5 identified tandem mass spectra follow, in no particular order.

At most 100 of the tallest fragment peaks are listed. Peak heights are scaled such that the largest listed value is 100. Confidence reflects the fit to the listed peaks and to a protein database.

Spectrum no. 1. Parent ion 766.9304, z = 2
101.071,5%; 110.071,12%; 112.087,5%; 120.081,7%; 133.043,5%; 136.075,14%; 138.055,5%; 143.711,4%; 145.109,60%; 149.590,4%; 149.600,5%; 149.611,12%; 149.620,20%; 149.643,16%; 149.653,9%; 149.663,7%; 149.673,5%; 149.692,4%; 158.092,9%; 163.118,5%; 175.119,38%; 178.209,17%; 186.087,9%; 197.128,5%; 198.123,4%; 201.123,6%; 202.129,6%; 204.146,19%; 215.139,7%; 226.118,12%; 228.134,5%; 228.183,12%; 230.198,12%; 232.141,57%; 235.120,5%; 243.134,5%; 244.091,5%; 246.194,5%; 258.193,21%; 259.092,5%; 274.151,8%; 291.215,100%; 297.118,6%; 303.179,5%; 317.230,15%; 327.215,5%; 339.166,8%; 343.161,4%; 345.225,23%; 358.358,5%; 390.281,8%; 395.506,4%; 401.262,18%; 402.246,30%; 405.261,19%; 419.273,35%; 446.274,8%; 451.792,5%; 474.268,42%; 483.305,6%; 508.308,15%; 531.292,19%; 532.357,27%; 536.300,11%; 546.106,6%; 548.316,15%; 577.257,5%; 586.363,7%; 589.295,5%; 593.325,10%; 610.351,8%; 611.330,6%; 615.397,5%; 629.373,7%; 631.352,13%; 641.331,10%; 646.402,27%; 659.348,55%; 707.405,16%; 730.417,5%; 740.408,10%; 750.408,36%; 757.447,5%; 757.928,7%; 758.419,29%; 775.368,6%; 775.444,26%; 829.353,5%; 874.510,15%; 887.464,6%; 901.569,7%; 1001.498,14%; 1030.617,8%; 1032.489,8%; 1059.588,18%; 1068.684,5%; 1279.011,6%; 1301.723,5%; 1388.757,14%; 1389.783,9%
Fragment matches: y1 +K[iTRAQ4plex] at 291.215, y2 +Q at 419.273, y3 +L at 532.357, y4 +N at 646.402, y5 +E at 775.444, y6 +V at 874.510, y8 +GQ at 1059.588, y10 +LE at 1301.723, b1 +[iTRAQ4plex]-S at 232.141, b2 +L at 345.225, b3 +E at 474.268, b4 +G at 531.292, b5 +Q at 659.348, b6 +V at 758.419, b7 +E at 887.464, b8 +N at 1001.498, y2-H2O at 401.262, y2-NH3 at 402.246, y4-NH3 at 629.373, b2-H2O at 327.215, b5-H2O at 641.331, b6-H2O at 740.408, a1 at 204.146, a2 at 317.230, a3 at 446.274, a5 at 631.352, a6 at 730.417, p-H2O^2+ at 757.928, int GQ-CO at 158.092, int GQ at 186.087, int LE-CO at 215.139, int QV at 228.134, int LE at 243.134, int EN at 244.091, int VEN at 343.161, imm(Q) at 101.071, tag ion at 145.109
Top candidate: [iTRAQ4plex]-SLEGQVENLQK[iTRAQ4plex]
Estimated confidence: firm

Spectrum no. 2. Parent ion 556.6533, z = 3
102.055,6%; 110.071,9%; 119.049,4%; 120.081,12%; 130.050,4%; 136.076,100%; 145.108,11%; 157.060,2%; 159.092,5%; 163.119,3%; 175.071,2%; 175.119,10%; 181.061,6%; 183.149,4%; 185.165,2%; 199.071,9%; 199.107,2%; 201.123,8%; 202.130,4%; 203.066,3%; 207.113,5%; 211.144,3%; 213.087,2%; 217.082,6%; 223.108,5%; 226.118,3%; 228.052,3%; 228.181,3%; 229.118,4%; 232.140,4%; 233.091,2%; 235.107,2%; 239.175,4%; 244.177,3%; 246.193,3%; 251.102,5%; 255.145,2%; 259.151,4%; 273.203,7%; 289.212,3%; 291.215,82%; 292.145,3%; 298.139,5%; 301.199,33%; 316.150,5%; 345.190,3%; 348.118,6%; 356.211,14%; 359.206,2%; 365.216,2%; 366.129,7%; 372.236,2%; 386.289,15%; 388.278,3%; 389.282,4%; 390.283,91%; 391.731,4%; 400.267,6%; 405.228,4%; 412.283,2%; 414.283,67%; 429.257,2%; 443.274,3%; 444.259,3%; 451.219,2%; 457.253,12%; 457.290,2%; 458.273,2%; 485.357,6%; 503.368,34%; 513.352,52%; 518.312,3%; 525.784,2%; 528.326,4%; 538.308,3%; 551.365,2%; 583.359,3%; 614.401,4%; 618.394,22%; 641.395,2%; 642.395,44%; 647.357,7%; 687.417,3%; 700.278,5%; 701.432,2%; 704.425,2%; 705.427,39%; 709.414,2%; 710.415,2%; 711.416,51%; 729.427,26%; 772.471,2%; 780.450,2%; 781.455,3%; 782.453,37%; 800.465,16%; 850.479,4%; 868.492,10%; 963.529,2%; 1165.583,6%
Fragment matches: y1 +K[iTRAQ4plex] at 291.215, y2 +V at 390.283, y3 +I at 503.368, y4 +D at 618.394, y5 +S at 705.427, y6 +Y at 868.492, b1 +[iTRAQ4plex]-G at 202.130, b2 +V at 301.199, b3 +I at 414.283, b4 +V at 513.352, b5 +E at 642.395, b6 +S at 729.427, b7 +A at 800.465, b8 +Y at 963.529, b10 +SD at 1165.583, y3-H2O at 485.357, y5-H2O at 687.417, y6-H2O at 850.479, b6-H2O at 711.416, b7-H2O at 782.453, a2 at 273.203, a3 at 386.289, a5 at 614.401, a6 at 701.432, a7 at 772.471, int SD-CO at 175.071, int ES-H2O at 199.071, int VE-CO at 201.123, int SD at 203.066, int AY-CO at 207.113, int ES at 217.082, int YS-CO at 223.108, int VE at 229.118, int YS-H2O at 233.091, int AY at 235.107, int YS at 251.102, int VES-H2O at 298.139, int VES at 316.150, int YSD-H2O at 348.118, int YSD at 366.129, imm(E) at 102.055, imm(Y) at 136.076, tag ion at 145.108
Top candidate: [iTRAQ4plex]-GVIVESAYSDIVK[iTRAQ4plex]
Estimated confidence: firm

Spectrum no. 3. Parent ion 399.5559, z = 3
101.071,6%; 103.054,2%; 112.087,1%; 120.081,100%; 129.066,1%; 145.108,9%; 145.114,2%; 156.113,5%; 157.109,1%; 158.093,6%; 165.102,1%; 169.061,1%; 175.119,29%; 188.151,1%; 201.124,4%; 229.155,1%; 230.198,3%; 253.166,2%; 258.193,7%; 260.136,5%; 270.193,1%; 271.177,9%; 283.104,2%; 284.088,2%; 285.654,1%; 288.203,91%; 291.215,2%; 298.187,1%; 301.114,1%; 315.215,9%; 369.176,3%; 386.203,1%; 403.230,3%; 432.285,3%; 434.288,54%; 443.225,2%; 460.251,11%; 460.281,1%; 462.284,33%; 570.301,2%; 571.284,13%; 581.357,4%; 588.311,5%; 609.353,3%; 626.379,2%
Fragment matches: y1 +R at 175.119, y2 +I at 288.203, y3 +D at 403.230, y4 +G at 460.251, y5 +Q at 588.311, b1 +[iTRAQ4plex]-I at 258.193, b2 +G at 315.215, b3 +F at 462.284, b4 +F at 609.353, y1-H2O at 157.109, y1-NH3 at 158.093, y2-H2O at 270.193, y2-NH3 at 271.177, y3-NH3 at 386.203, y4-NH3 at 443.225, y5-H2O at 570.301, y5-NH3 at 571.284, y5-H2O^2+ at 285.654, a1 at 230.198, a3 at 434.288, a4 at 581.357, int QGD at 301.114, imm(Q) at 101.071, imm(R-NH3) at 112.087, imm(F) at 120.081, tag ion at 145.108
Top candidate: [iTRAQ4plex]-IGFFQGDIR
Estimated confidence: firm

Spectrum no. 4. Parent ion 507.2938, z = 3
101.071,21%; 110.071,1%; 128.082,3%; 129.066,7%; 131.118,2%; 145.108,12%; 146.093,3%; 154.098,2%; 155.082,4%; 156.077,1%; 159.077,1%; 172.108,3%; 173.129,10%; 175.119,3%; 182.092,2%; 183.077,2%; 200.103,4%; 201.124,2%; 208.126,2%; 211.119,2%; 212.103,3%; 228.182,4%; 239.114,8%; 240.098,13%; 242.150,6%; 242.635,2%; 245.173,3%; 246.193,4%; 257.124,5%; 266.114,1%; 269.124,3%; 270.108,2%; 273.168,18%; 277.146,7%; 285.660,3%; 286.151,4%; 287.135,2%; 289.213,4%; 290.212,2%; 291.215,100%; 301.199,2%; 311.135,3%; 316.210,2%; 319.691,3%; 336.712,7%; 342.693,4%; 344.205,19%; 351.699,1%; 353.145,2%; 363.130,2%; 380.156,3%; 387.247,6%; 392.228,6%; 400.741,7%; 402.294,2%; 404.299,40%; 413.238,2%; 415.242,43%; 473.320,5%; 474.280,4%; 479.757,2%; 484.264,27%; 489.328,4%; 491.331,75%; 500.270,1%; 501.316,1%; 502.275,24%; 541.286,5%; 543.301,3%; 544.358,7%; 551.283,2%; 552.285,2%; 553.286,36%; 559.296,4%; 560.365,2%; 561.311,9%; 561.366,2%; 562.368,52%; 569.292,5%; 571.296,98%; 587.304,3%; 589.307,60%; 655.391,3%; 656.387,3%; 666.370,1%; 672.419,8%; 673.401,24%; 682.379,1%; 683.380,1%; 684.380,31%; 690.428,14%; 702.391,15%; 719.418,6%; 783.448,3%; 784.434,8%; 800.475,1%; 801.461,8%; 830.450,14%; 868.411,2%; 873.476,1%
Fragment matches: y1 +K[iTRAQ4plex] at 291.215, y2 +L at 404.299, y3 +S at 491.331, y4 +A at 562.368, y5 +Q at 690.428, b1 +[iTRAQ4plex]-Q at 273.168, b2 +A at 344.205, b3 +A at 415.242, b4 +S at 502.275, b5 +S at 589.307, b6 +L at 702.391, b7 +Q at 830.450, y3-H2O at 473.320, y4-H2O at 544.358, y5-H2O at 672.419, y5-NH3 at 673.401, y5-H2O^2+ at 336.712, y6-H2O at 800.475, y6-NH3 at 801.461, y6-H2O^2+ at 400.741, b4-H2O at 484.264, b5-H2O at 571.296, b6-H2O at 684.380, a1 at 245.173, a2 at 316.210, a3 at 387.247, a4 at 474.280, a5 at 561.311, int AS at 159.077, int QA-CO at 172.108, int SL-CO at 173.129, int QA at 200.103, int SL at 201.124, int LQ at 242.150, int QQ at 257.124, int QAS-H2O at 269.124, int QAS at 287.135, imm(Q) at 101.071, tag ion at 145.108
Top candidate: [iTRAQ4plex]-QAASSLQQASLK[iTRAQ4plex]
Estimated confidence: firm

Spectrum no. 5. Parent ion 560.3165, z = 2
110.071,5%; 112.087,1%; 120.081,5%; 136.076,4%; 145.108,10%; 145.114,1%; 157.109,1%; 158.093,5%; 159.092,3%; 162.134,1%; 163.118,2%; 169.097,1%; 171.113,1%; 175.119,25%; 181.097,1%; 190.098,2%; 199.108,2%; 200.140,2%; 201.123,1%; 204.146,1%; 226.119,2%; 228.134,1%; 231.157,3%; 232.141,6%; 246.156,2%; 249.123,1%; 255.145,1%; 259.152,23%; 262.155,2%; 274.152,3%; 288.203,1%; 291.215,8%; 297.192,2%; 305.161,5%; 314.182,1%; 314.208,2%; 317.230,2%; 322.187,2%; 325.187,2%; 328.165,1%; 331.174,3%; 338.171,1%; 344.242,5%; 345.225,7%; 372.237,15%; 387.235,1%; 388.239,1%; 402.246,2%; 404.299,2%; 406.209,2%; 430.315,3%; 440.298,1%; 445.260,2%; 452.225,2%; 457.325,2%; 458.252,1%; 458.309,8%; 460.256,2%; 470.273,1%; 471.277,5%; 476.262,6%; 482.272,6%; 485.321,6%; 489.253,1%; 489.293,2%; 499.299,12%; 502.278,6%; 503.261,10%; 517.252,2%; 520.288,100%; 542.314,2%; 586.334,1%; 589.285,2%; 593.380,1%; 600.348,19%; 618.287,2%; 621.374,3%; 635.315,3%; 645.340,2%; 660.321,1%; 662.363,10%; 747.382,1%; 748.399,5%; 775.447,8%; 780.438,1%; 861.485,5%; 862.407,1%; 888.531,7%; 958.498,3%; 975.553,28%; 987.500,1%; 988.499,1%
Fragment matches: y1 +R at 175.119, y2 +F at 322.187, y4 +PT at 520.288, y5 +D at 635.315, y6 +I at 748.399, y7 +I at 861.485, b1 +[iTRAQ4plex]-N at 259.152, b2 +I at 372.237, b3 +I at 485.321, b4 +D at 600.348, y1-H2O at 157.109, y1-NH3 at 158.093, y2-NH3 at 305.161, y3-NH3 at 406.209, y4-H2O at 502.278, y4-NH3 at 503.261, y5-NH3 at 618.287, b6-H2O at 780.438, a1 at 231.157, a2 at 344.242, a3 at 457.325, int PT-CO at 171.113, int PT-H2O at 181.097, int PT at 199.108, int TF at 249.123, imm(R-NH3) at 112.087, imm(F) at 120.081, tag ion at 145.108
Top candidate: [iTRAQ4plex]-NIIDPTFR
Estimated confidence: firm

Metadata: Organism: Mus musculus. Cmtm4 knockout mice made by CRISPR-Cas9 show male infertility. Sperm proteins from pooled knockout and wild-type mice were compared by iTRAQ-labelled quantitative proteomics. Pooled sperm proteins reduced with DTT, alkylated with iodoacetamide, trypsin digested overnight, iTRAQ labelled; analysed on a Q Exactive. Recorded for this sample: material: sperm; itraq mix: Cmtm4 knockout and wild type. Digested with trypsin. These spectra were measured on Q Exactive.